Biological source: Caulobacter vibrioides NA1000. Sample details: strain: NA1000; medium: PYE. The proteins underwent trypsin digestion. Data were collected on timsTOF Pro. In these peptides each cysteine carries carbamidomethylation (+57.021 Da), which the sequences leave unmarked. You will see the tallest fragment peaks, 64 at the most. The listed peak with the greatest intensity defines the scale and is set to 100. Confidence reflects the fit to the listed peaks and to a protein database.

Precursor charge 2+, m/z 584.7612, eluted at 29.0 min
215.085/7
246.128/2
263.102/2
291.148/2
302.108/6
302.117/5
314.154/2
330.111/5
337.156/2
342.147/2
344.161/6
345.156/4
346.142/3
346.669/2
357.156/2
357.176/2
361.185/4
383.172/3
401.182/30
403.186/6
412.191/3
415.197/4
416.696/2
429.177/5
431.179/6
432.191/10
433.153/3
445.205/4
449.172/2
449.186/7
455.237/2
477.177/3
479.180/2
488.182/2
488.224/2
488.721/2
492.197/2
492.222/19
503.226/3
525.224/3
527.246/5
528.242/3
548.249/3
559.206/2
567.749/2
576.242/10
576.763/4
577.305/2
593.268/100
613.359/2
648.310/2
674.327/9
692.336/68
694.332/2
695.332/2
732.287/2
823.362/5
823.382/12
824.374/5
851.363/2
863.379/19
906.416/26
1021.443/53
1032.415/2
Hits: {"FDT[-18.0106]MVTMADR": 0.90}
Mods: dehydration on T3
Precursor mass error: +2.2 ppm
Share of listed intensity explained: 69%
Taxon: Caulobacter vibrioides
Observed mass: 1167.508 Da
Order not shown by the fragments: A8-R10
Fragment matches: T[-18.0106]M internal = 215.085, b2 = 263.102, T[-18.0106]MV internal = 314.154, DT[-18.0106]M internal = 330.111, y3-NH3 = 344.161, b3 = 346.142, y6^2 = 346.669, y3 = 361.185, y7-H2O^2 = 403.186, y7^2 = 412.191, T[-18.0106]MVT internal = 415.197, DT[-18.0106]MV internal = 429.177, y8-NH3^2 = 445.205, a4 = 449.186, b4 = 477.177, y4 = 492.222, a5 = 548.249, b5 = 576.242, y5 = 593.268, y6-H2O = 674.327, y6 = 692.336, y7 = 823.382, y8 = 906.416, y9 = 1021.443